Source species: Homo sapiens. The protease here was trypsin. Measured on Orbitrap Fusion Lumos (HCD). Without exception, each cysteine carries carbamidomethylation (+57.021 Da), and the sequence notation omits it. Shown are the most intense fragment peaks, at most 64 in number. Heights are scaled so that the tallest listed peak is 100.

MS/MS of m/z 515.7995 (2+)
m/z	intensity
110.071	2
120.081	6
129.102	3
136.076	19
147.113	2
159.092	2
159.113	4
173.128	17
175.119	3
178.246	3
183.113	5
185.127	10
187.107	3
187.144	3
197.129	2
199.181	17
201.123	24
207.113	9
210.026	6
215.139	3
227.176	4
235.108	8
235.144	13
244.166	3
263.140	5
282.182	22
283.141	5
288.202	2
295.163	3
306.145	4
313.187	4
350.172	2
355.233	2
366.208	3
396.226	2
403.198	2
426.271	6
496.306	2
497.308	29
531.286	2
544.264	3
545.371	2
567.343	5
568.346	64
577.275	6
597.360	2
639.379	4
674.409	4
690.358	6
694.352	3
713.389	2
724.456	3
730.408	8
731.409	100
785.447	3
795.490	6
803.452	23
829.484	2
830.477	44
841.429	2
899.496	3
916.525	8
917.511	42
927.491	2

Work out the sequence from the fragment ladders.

The 2+ precursor at m/z 515.7995 corresponds to a neutral mass of 1029.584 Da.

y ions, from the C-terminus, starting at water plus a proton (19.018):
y1 185.127: +166.109 = R(+10.01)
y2 313.187: +128.060 = Q
y3 426.271: +113.084 = L/I
y4 497.308: +71.037 = A
y5 568.346: +71.038 = A
y6 731.409: +163.063 = Y
y7 830.477: +99.068 = V
y8 917.511: +87.034 = S
Taking the last y ion from MH+ leaves 113.08 = L/I

The peptide in the match is LSVYAALQR(+10.01), at 1029.585 Da by calculation. Caveat: nothing in these steps tells L from I.

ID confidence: near certain, 99%
Fragment matches: 136.076: imm(Y); 159.113: internal-SV-CO; 173.128: a2; 183.113: b2-H2O; 185.127: y1; 187.107: internal-SV; 201.123: b2; 207.113: internal-YA-CO; 235.108: internal-YA; 235.144: internal-VY-CO; 263.140: internal-VY; 282.182: b3-H2O; 306.145: internal-YAA; 313.187: y2; 350.172: internal-SVY; 366.208: y6²⁺; 426.271: y3; 497.308: y4; 568.346: y5; 731.409: y6; 830.477: y7; 899.496: y8-H2O; 917.511: y8